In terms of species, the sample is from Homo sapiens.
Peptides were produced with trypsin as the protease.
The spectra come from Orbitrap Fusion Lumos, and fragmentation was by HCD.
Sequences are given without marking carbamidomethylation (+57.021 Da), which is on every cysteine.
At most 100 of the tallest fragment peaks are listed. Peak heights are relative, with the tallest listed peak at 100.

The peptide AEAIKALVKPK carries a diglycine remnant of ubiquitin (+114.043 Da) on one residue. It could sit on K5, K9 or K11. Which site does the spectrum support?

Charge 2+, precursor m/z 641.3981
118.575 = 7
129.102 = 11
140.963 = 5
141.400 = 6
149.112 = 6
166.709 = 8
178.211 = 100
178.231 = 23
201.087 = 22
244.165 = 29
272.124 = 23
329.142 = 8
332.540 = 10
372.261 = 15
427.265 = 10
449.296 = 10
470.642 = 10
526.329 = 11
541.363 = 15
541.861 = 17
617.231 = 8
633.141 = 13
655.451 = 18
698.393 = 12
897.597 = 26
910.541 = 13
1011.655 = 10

Modified at K5: AEAIK(gg)ALVKPK. The modification must be on K5, not on K9, to fit y3 at 372.261, y6 at 655.451 and b8 at 910.541. Judged by y2 at 244.165, y3 at 372.261 and y6 at 655.451, the fit is to K5 and not to K11.

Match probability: 0.99
Peak annotations: y2 +PK at 244.17 | y3 +K at 372.26 | y6 +ALV at 655.45 | y7 +K(gg) at 897.60 | y7++ at 449.30 | y9++ +AI at 541.36 | b2 +AE at 201.09 | b3 +A at 272.12 | b6 +IK(gg)A at 698.39 | b8 +LV at 910.54 | y1-H2O at 129.10 | internal AIK(gg) at 427.27 | y9++ isotope at 541.86